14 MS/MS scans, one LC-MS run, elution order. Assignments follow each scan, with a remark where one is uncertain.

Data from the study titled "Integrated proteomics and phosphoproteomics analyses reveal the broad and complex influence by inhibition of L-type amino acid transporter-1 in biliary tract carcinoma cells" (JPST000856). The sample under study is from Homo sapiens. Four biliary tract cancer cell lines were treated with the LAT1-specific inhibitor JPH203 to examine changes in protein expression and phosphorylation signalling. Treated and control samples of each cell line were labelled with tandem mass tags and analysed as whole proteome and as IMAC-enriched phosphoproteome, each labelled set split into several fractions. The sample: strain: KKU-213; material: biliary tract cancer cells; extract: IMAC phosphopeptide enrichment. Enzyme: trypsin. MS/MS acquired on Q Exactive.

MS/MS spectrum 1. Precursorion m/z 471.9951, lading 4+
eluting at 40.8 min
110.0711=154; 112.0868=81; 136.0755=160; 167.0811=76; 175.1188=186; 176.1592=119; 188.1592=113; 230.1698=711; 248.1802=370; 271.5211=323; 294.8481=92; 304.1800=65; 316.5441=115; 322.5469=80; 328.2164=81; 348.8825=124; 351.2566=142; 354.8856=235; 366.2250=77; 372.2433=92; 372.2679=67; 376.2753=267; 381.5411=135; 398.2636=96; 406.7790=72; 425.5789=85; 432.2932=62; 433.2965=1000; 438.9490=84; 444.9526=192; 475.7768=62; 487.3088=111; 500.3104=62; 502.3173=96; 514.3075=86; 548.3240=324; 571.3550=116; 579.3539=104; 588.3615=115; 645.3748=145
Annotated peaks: {"376.28": "y1", "433.30": "y2", "548.32": "y3", "645.37": "y4", "372.27": "b2(2+)", "304.18": "b3(3+)", "406.78": "b3-H3PO4(2+)", "112.09": "R-NH3 immonium", "136.08": "Y immonium", "230.17": "whole tag"}
Shortlist:
#1 [TMT6plex]-K[TMT6plex]RS[Phospho]YS[Phospho]PDGK[TMT6plex] (favoured, 75%)
#2 [TMT6plex]-K[TMT6plex]RS[Phospho]Y[Phospho]SPDGK[TMT6plex] (outside chance, 15%)
#3 [TMT6plex]-K[TMT6plex]RSY[Phospho]S[Phospho]PDGK[TMT6plex] (outside chance, 10%)
The site of the modification is ambiguous.

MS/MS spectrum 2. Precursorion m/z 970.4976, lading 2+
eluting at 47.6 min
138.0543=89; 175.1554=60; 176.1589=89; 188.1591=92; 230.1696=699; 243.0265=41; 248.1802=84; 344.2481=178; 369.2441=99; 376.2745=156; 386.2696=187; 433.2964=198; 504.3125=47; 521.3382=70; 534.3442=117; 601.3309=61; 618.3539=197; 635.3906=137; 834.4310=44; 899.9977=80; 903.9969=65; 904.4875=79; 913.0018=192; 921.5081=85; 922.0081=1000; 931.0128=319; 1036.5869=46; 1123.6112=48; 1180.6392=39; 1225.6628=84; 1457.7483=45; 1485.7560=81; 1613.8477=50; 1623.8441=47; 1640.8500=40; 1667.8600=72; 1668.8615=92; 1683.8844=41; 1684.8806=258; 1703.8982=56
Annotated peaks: {"376.27": "y1", "433.30": "y2", "534.34": "y3", "635.39": "y4", "1036.59": "y9", "1123.61": "y10", "386.27": "b1", "618.35": "b3-H3PO4", "521.34": "a2", "921.51": "precursor-H3PO4(2+)", "230.17": "whole tag"}
Shortlist:
#1 [TMT6plex]-RYS[Phospho]TSGSSGLTTGK[TMT6plex] (favoured, 75%)
#2 [TMT6plex]-RYST[Phospho]SGSSGLTTGK[TMT6plex] (outside chance, 20%)
The site of the modification is ambiguous.

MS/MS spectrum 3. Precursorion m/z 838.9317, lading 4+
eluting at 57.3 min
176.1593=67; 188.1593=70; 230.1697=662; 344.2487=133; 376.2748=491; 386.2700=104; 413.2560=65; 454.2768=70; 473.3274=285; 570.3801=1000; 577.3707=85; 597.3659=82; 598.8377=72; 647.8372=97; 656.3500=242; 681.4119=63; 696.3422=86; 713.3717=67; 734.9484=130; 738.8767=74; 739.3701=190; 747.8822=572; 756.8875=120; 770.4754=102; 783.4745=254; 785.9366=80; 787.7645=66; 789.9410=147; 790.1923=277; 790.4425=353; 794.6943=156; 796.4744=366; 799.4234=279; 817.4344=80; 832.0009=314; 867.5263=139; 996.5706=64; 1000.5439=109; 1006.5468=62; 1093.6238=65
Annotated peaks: {"376.27": "y1", "473.33": "y2", "570.38": "y3", "796.47": "y5", "577.37": "y6(2+)", "734.95": "y9(2+)", "783.47": "y10(2+)", "832.00": "y11(2+)", "386.27": "b1", "681.41": "y4-H2O", "597.37": "b4-H3PO4", "799.42": "b6-H3PO4", "598.84": "b9-H3PO4(2+)", "656.35": "b10-H3PO4(2+)", "713.37": "b11-H3PO4(2+)", "770.48": "int. PPAFK[TMT6plex]", "867.53": "int. PPPAFK[TMT6plex]", "230.17": "whole tag"}
Shortlist:
#1 [TMT6plex]-RAAS[Phospho]SDQLRDNS[Phospho]PPPAFK[TMT6plex]PEPPK[TMT6plex] (uncertain, 50%)
#2 [TMT6plex]-RAASS[Phospho]DQLRDNS[Phospho]PPPAFK[TMT6plex]PEPPK[TMT6plex] (uncertain, 45%)
The site of the modification is ambiguous.

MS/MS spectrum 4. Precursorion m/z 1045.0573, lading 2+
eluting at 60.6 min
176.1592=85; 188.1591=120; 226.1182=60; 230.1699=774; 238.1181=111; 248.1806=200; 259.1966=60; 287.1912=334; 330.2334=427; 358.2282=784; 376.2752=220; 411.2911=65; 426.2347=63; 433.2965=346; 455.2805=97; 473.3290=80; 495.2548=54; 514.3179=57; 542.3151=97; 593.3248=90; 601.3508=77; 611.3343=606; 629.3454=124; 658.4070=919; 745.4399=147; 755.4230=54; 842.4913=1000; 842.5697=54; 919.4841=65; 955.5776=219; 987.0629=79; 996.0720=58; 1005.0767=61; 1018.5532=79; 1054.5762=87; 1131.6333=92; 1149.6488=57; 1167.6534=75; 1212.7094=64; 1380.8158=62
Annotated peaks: {"376.28": "y1", "433.30": "y2", "658.41": "y4", "745.44": "y5", "842.49": "y6", "955.58": "y7", "1212.71": "y10", "287.19": "b1", "358.23": "b2", "455.28": "b3", "542.32": "b4", "611.33": "b5-H3PO4", "1149.65": "b11-H3PO4", "259.20": "a1", "330.23": "a2", "514.32": "a4", "996.07": "precursor-H3PO4(2+)", "226.12": "int. PQ", "426.23": "int. PATGV", "230.17": "whole tag"}
Shortlist:
#1 [TMT6plex]-GAPSS[Phospho]PATGVLPSPQGK[TMT6plex] (probable, 90%)
#2 [TMT6plex]-GAPSSPAT[Phospho]GVLPSPQGK[TMT6plex] (outside chance, 10%)
The site of the modification is ambiguous.
Chemical formula: C83[13C]8H152N21[15N]2O30P

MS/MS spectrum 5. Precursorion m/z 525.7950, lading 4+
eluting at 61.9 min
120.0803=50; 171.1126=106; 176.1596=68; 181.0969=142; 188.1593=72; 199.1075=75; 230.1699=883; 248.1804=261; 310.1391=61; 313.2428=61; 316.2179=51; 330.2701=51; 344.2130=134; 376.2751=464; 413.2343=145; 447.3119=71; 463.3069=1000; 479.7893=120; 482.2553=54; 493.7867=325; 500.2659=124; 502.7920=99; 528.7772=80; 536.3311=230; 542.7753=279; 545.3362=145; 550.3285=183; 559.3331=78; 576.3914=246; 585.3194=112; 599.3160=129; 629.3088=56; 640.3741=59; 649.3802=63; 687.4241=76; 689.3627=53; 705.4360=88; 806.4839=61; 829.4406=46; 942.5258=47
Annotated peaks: {"376.28": "y1", "463.31": "y2", "576.39": "y3", "705.44": "y4", "806.48": "y5", "344.21": "b1", "542.78": "b5(2+)", "599.32": "b6(2+)", "687.42": "y4-H2O", "413.23": "b2-H3PO4", "500.27": "b3-H3PO4", "629.31": "b4-H3PO4", "493.79": "b5-H3PO4(2+)", "550.33": "b6-H3PO4(2+)", "649.38": "b8-H3PO4(2+)", "689.36": "b8-H2O(2+)", "316.22": "a1", "171.11": "int. PT-CO", "181.10": "int. PT-H2O", "199.11": "int. PT", "230.17": "whole tag"}
Shortlist:
#1 [TMT6plex]-NS[Phospho]SEK[TMT6plex]LPTELSK[TMT6plex] (probable, 85%)
#2 [TMT6plex]-NSS[Phospho]EK[TMT6plex]LPTELSK[TMT6plex] (outside chance, 15%)
The site of the modification is ambiguous.
Chemical formula: C80[13C]12H158N18[15N]3O31P

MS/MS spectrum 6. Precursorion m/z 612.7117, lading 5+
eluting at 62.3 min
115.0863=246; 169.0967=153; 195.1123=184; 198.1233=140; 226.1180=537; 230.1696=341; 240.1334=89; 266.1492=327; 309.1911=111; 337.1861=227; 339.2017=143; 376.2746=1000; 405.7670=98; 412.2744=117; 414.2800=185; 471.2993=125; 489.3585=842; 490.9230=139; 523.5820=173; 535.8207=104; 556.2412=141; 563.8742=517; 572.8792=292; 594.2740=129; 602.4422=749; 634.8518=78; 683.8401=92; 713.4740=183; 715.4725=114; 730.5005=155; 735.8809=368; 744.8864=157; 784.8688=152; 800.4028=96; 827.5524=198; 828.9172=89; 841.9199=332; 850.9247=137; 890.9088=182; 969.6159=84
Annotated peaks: {"376.27": "y1", "489.36": "y2", "602.44": "y3", "730.50": "y4", "827.55": "y5", "414.28": "y5(2+)", "556.24": "b9(3+)", "713.47": "y4-NH3", "405.77": "y5-NH3(2+)", "471.30": "b4-H3PO4(2+)", "535.82": "b5-H3PO4(2+)", "683.84": "b7-H3PO4(2+)", "784.87": "b9-H3PO4(2+)", "169.10": "int. PA", "195.11": "int. PP", "198.12": "int. PQ-CO", "226.12": "int. PQ", "240.13": "int. PAA", "266.15": "int. PPA", "337.19": "int. PPAA", "339.20": "int. PQL", "230.17": "whole tag"}
Shortlist:
#1 [TMT6plex]-K[TMT6plex]RES[Phospho]ES[Phospho]ESDETPPAAPQLIK[TMT6plex] (favoured, 70%)
#2 [TMT6plex]-K[TMT6plex]RES[Phospho]ESESDET[Phospho]PPAAPQLIK[TMT6plex] (outside chance, 20%)
#3 [TMT6plex]-K[TMT6plex]RES[Phospho]ESES[Phospho]DETPPAAPQLIK[TMT6plex] (outside chance, 5%)
The site of the modification is ambiguous.

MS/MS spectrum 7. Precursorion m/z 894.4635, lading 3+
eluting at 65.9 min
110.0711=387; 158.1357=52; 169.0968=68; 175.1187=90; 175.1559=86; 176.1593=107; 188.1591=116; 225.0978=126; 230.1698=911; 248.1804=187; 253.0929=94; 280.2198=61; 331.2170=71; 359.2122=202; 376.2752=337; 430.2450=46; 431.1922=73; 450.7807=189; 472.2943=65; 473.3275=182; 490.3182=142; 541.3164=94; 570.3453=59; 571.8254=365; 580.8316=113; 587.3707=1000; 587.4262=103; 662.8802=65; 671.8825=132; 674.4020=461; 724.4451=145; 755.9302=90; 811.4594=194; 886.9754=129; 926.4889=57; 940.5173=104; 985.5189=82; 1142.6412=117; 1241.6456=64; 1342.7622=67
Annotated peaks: {"376.28": "y1", "490.32": "y2", "587.37": "y3", "674.40": "y4", "811.46": "y5", "926.49": "y6", "1241.65": "y9", "359.21": "b1", "472.29": "b2", "570.35": "y3-NH3", "541.32": "b3-H3PO4", "1142.64": "b6-H3PO4", "571.83": "b6-H3PO4(2+)", "1342.76": "b8-H3PO4", "671.88": "b8-H3PO4(2+)", "755.93": "b10-H3PO4(2+)", "886.98": "b12-H3PO4(2+)", "331.22": "a1", "169.10": "int. PA", "225.10": "int. HS", "253.09": "int. DH", "431.19": "int. PAFD", "110.07": "H immonium", "230.17": "whole tag"}
Shortlist:
#1 [TMT6plex]-ELS[Phospho]K[TMT6plex]EDLSPAFDHSPNK[TMT6plex] (favoured, 70%)
#2 [TMT6plex]-ELSK[TMT6plex]EDLS[Phospho]PAFDHSPNK[TMT6plex] (outside chance, 30%)
The site of the modification is ambiguous.

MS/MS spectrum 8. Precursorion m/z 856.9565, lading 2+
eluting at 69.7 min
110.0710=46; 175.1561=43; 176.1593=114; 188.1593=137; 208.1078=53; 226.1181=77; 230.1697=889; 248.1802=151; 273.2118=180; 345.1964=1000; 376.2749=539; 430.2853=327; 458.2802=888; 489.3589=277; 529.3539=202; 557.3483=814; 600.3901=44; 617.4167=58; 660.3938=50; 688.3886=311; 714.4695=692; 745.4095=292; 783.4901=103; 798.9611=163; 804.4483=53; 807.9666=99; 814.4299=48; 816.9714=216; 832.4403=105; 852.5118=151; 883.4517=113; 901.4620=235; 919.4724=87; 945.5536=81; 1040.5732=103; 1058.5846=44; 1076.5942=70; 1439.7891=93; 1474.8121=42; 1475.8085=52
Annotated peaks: {"376.27": "y1", "489.36": "y2", "617.42": "y3", "714.47": "y4", "345.20": "b1", "458.28": "b2", "557.35": "b3", "688.39": "b4", "745.41": "b5", "832.44": "b6", "600.39": "y3-NH3", "783.49": "y5-H3PO4", "1058.58": "y8-H3PO4", "814.43": "b6-H2O", "901.46": "b7-H3PO4", "430.29": "a2", "529.35": "a3", "660.39": "a4", "804.45": "a6", "807.97": "precursor-H3PO4(2+)", "226.12": "int. PQ", "230.17": "whole tag"}
Shortlist:
#1 [TMT6plex]-DLVMGSS[Phospho]PQLK[TMT6plex] (secure, 98%)
Chemical formula: C66[13C]8H128N15[15N]2O24PS

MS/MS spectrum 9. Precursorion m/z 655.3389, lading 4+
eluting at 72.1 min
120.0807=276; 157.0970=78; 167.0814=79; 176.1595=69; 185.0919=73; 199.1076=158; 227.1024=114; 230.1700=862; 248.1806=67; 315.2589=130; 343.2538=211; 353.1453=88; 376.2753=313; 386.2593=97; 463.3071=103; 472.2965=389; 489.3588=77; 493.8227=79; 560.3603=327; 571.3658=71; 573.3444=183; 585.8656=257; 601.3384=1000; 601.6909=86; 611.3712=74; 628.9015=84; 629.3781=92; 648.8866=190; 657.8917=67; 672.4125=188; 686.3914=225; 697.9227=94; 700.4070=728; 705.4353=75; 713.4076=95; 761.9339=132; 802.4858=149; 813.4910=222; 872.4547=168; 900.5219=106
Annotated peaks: {"376.28": "y1", "463.31": "y2", "560.36": "y3", "343.25": "b1", "472.30": "b2", "601.34": "b3", "700.41": "b4", "813.49": "b5", "900.52": "b6", "629.38": "y4-H3PO4", "493.82": "y5-H3PO4(2+)", "585.87": "y7-H3PO4(2+)", "315.26": "a1", "573.34": "a3", "672.41": "a4", "157.10": "int. SP-CO", "167.08": "int. SP-H2O", "185.09": "int. SP", "199.11": "int. PE-CO", "227.10": "int. PE", "230.17": "whole tag"}
Shortlist:
#1 [TMT6plex]-IEEVLSPEGS[Phospho]PSK[TMT6plex]S[Phospho]PSK[TMT6plex] (favoured, 65%)
#2 [TMT6plex]-IEEVLS[Phospho]PEGSPSK[TMT6plex]S[Phospho]PSK[TMT6plex] (outside chance, 30%)
The site of the modification is ambiguous.

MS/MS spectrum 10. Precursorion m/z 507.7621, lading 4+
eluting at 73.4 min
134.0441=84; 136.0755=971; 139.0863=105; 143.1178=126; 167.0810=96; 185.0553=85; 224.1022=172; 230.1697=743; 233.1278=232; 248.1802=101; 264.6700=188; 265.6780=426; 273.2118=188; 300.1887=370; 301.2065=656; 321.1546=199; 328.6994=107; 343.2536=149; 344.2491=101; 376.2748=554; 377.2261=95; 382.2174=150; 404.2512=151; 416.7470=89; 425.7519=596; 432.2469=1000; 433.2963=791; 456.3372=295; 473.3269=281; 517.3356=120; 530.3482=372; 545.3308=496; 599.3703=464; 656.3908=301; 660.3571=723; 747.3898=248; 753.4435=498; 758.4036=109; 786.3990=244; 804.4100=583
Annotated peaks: {"376.27": "y1", "433.30": "y2", "530.35": "y3", "265.68": "y3(2+)", "301.21": "b1", "432.25": "b2", "545.33": "b3", "660.36": "b4", "747.39": "b5", "804.41": "b6", "599.37": "y4-H3PO4", "300.19": "y4-H3PO4(2+)", "656.39": "y5-H3PO4", "328.70": "y5-H3PO4(2+)", "753.44": "y6-H3PO4", "377.23": "y6-H3PO4(2+)", "425.75": "y7-H3PO4(2+)", "786.40": "b6-H2O", "273.21": "a1", "404.25": "a2", "517.34": "a3", "136.08": "Y immonium", "230.17": "whole tag"}
Shortlist:
#1 [TMT6plex]-AMLDSGIYPPGS[Phospho]PGK[TMT6plex] (secure, 99%)
Chemical formula: C82[13C]8H145N18[15N]2O28PS

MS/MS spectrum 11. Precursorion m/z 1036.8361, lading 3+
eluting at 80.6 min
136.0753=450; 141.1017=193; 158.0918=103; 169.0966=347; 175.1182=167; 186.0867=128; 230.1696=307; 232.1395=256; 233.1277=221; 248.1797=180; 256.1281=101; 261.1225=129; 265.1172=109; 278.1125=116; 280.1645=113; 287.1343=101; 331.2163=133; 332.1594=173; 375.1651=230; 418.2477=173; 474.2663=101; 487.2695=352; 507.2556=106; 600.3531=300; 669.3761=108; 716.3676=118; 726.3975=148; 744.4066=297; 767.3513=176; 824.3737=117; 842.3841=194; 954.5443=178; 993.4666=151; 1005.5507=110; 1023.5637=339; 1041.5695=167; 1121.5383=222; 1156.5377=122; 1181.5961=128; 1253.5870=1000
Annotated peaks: {"175.12": "y1", "232.14": "y2", "474.27": "y4", "716.37": "y6", "993.47": "y8", "1156.54": "y9", "1253.59": "y10", "331.22": "b1", "418.25": "b2", "842.38": "b6", "158.09": "y1-NH3", "487.27": "b3-H3PO4", "600.35": "b4-H3PO4", "767.35": "b5-H2O", "744.41": "b6-H3PO4", "824.37": "b6-H2O", "954.54": "b8-H3PO4", "1041.57": "b9-H3PO4", "1121.54": "b9-H2O", "141.10": "int. PA-CO", "169.10": "int. PA", "186.09": "int. GQ", "233.13": "int. PY-CO", "256.13": "int. SPA", "261.12": "int. PY", "265.12": "int. YT", "278.11": "int. YN", "287.13": "int. TGQ", "332.16": "int. PAY", "375.17": "int. PYN", "136.08": "Y immonium", "230.17": "whole tag"}
Shortlist:
#1 [TMT6plex]-TSS[Phospho]ISGPLSPAYTGQVPYNYNQLEGR (probable, 90%)
#2 [TMT6plex]-TS[Phospho]SISGPLSPAYTGQVPYNYNQLEGR (outside chance, 5%)
The site of the modification is ambiguous.
Chemical formula: C131[13C]4H208N34[15N]O47P

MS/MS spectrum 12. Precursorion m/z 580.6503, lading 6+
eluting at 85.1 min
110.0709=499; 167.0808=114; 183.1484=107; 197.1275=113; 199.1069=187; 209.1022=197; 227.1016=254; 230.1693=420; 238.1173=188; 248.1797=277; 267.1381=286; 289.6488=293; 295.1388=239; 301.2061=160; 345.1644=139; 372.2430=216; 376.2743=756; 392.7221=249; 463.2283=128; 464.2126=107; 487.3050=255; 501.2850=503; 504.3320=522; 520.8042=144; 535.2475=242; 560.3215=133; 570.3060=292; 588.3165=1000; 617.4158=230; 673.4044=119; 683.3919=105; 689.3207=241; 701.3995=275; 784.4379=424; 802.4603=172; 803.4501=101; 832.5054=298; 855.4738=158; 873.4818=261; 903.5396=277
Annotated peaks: {"376.27": "y1", "504.33": "y2", "617.42": "y3", "832.51": "y5", "903.54": "y6", "520.80": "y7(2+)", "301.21": "b1", "372.24": "b2", "501.29": "b3", "588.32": "b4", "701.40": "b5", "873.48": "b7", "487.31": "y2-NH3", "570.31": "b4-H2O", "683.39": "b5-H2O", "784.44": "b6-H2O", "855.47": "b7-H2O", "560.32": "a4", "673.40": "a5", "199.11": "int. TP", "209.10": "int. HA", "227.10": "int. PE", "110.07": "H immonium", "230.17": "whole tag"}
Shortlist:
#1 [TMT6plex]-AAESLTAIPEPAS[Phospho]PQLLETPIHASQIQK[TMT6plex] (uncertain, 45%)
#2 [TMT6plex]-AAESLTAIPEPASPQLLET[Phospho]PIHASQIQK[TMT6plex] (uncertain, 45%)
The site of the modification is ambiguous.

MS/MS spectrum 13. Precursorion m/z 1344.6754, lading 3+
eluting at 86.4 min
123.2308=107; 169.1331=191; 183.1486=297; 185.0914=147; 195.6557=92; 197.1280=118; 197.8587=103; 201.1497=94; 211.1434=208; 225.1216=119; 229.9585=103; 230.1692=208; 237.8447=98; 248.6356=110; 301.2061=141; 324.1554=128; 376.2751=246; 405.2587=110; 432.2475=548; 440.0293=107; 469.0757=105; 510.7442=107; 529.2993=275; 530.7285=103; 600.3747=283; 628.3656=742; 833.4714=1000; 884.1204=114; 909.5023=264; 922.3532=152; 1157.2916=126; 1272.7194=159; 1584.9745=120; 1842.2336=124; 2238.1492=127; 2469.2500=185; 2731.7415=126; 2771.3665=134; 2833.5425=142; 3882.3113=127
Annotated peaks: {"376.28": "y1", "833.47": "y5", "1272.72": "y9", "301.21": "b1", "432.25": "b2", "529.30": "b3", "628.37": "b4", "909.50": "b7-H3PO4", "600.37": "a4", "169.13": "int. PV-CO", "183.15": "int. PI-CO", "185.09": "int. SP", "197.13": "int. PV", "211.14": "int. PI", "324.16": "int. PEP", "230.17": "whole tag"}
Shortlist:
#1 [TMT6plex]-AMPVPTT[Phospho]PEFQSPVTTDQPISPEPITQPSC[Carbamidomethyl]IK[TMT6plex] (uncertain, 45%)
#2 [TMT6plex]-AMPVPTTPEFQS[Phospho]PVTTDQPISPEPITQPSC[Carbamidomethyl]IK[TMT6plex] (outside chance, 15%)
#3 [TMT6plex]-AMPVPT[Phospho]TPEFQSPVTTDQPISPEPITQPSC[Carbamidomethyl]IK[TMT6plex] (outside chance, 15%)
#4 [TMT6plex]-AMPVPTTPEFQSPVTTDQPIS[Phospho]PEPITQPSC[Carbamidomethyl]IK[TMT6plex] (outside chance, 10%)
#5 something unlisted (outside chance, 15%)
The site of the modification is ambiguous.

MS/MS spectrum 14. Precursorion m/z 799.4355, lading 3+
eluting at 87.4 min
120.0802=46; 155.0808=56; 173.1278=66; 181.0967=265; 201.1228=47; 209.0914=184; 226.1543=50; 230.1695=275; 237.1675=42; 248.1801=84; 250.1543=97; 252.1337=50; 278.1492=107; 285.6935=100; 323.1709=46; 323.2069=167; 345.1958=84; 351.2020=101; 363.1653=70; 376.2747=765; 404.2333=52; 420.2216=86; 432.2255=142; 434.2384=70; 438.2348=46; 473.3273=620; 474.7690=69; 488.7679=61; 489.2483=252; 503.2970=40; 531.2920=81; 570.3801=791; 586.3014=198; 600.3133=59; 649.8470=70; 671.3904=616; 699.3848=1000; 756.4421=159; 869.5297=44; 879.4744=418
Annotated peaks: {"376.27": "y1", "473.33": "y2", "237.17": "y2(2+)", "570.38": "y3", "285.69": "y3(2+)", "756.44": "y5", "869.53": "y6", "345.20": "b1", "432.23": "b2", "489.25": "b3", "586.30": "b4", "699.38": "b5", "879.47": "b7-H3PO4", "404.23": "a2", "671.39": "a5", "155.08": "int. GP", "173.13": "int. SL-CO", "201.12": "int. SL", "252.13": "int. PPG", "351.20": "int. PPGV", "438.23": "int. PPGVS", "230.17": "whole tag"}
Shortlist:
#1 [TMT6plex]-DSGPLPT[Phospho]PPGVSLLGEPPK[TMT6plex] (secure, 98%)
Chemical formula: C100[13C]8H177N22[15N]2O34P